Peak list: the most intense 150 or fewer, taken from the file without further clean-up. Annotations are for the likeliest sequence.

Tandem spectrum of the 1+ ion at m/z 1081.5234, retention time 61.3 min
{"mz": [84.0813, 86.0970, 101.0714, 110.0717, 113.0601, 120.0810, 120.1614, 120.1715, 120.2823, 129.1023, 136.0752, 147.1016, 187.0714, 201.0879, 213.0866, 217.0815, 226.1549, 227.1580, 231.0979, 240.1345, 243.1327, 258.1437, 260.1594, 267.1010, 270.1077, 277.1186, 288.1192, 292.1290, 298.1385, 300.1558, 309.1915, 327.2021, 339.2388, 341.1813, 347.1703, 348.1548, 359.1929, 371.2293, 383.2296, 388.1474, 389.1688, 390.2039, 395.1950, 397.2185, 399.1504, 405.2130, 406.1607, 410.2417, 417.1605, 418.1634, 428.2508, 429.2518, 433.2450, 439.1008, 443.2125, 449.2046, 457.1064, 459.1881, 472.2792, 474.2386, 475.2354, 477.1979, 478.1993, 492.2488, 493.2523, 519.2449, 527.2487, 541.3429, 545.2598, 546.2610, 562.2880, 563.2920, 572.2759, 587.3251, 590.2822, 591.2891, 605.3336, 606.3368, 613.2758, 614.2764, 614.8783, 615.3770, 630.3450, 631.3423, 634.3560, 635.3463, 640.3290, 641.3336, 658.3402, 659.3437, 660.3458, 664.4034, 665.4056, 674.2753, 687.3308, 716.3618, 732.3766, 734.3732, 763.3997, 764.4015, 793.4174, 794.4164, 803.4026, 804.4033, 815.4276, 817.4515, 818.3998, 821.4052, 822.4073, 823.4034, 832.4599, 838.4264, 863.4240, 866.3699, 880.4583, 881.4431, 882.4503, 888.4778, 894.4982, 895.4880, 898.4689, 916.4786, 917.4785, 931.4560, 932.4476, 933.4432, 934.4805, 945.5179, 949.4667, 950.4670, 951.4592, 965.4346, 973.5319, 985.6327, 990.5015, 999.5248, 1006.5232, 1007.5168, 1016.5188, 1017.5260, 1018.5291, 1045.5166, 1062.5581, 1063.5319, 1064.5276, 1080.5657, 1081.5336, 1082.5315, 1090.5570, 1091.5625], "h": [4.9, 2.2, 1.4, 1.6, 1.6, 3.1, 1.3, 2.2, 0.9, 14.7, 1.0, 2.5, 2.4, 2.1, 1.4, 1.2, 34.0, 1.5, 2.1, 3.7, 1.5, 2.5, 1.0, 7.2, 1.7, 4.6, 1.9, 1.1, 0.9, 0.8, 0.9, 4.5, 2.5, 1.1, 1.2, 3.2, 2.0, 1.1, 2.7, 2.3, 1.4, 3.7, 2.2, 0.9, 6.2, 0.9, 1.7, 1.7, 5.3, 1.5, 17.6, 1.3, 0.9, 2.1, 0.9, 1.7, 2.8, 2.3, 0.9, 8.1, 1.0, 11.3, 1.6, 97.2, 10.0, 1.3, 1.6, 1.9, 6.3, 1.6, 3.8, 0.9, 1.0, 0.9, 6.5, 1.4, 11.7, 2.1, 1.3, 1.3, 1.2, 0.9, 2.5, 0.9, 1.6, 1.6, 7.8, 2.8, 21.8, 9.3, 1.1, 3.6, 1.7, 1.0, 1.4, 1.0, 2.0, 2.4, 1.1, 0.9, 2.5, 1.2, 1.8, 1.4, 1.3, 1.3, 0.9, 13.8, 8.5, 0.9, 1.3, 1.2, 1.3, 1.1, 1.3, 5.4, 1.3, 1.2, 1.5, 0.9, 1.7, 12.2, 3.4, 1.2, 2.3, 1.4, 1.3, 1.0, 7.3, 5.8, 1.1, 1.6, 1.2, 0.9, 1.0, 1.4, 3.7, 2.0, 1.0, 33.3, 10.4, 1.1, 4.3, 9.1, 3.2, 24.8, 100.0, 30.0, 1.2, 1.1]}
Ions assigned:
267.1010: y2 +TM(+15.99)
395.1950: y3 +K
492.2488: y4 +P
605.3336: y5 +L
734.3732: y6 +E
881.4431: y7 +F
201.0879: b2 +AE
348.1548: b3 +F
477.1979: b4 +E
590.2822: b5 +L
687.3308: b6 +P
815.4276: b7 +K
916.4786: b8 +T
428.2508: y4-CH4SO
474.2386: y4-H2O
587.3251: y5-H2O
716.3618: y6-H2O
863.4240: y7-H2O
459.1881: b4-H2O
572.2759: b5-H2O
898.4689: b8-H2O
449.2046: a4
562.2880: a5
659.3437: a6
888.4778: a8
1017.5260: prec-CH4SO
309.1915: internal PKT-H2O
327.2021: internal PKT
339.2388: internal LPK
388.1474: internal EFE-H2O
390.2039: internal FEL
406.1607: internal EFE
519.2449: internal EFEL
84.0813: imm K-NH3
86.0970: imm L/I
120.0810: imm F
429.2518: y4-CH4SO isotope
478.1993: b4 isotope
493.2523: y4 isotope
563.2920: a5 isotope
591.2891: b5 isotope
606.3368: y5 isotope
660.3458: a6 isotope
882.4503: y7 isotope
917.4785: b8 isotope
1018.5291: prec-CH4SO isotope
Assignment: AEFELPKTM(+15.99) 99%
Formula: C48H76N10O16S; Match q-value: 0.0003; From protein: Immunoglobulin-binding protein 1 (IGBP1, P78318); Residues: 122-130; Species: Homo sapiens; Order not shown by the fragments: A1-E2

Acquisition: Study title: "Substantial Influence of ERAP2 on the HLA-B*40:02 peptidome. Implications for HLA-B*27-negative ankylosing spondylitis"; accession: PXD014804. Sample: Homo sapiens. Experimental condition: strain: HMy2.C1R transfected with HLA-B*40:02; material: B lymphoblastoid cells; extract: HLA class I-bound peptides (W6/32 immunoaffinity, acid elution). Note that the peptides were measured with no protease digestion. Setup: Q Exactive, HCD.